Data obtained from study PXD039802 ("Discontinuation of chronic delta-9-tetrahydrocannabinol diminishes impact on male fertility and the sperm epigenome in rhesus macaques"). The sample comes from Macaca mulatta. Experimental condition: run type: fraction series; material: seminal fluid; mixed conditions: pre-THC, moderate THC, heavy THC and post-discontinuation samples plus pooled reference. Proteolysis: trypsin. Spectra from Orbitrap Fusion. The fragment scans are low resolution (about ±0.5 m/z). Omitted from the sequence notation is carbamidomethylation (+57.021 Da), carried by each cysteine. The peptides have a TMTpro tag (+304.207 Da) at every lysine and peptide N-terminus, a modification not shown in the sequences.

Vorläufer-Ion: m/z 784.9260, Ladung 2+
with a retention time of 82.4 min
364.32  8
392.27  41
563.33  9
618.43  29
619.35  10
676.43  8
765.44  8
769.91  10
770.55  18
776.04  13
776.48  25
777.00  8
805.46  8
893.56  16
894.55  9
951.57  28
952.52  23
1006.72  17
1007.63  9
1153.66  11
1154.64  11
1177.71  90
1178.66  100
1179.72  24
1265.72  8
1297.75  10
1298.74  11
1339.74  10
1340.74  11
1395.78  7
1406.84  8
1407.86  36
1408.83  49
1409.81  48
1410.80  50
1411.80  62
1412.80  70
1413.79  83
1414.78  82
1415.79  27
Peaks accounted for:
364.32,a1
392.27,b1
563.33,y5
618.43,b3
619.35,b3+i
676.43,y6
765.44,b4
776.04,prec-H2O^2
893.56,b5
894.55,b5+i
951.57,y8
1006.72,b6
1007.63,b6+i
1153.66,b7
1177.71,y10
1297.75,b9
Putative IDs:
* SPEFQLFGSPR [0.99]
Formula: C66[13C]7H110N16[15N]2O20
Monoisotopic mass: 1567.8319 Da
Precursor error: +3.5 ppm
Order not shown by the fragments: P2-E3, G8-S9, P10-R11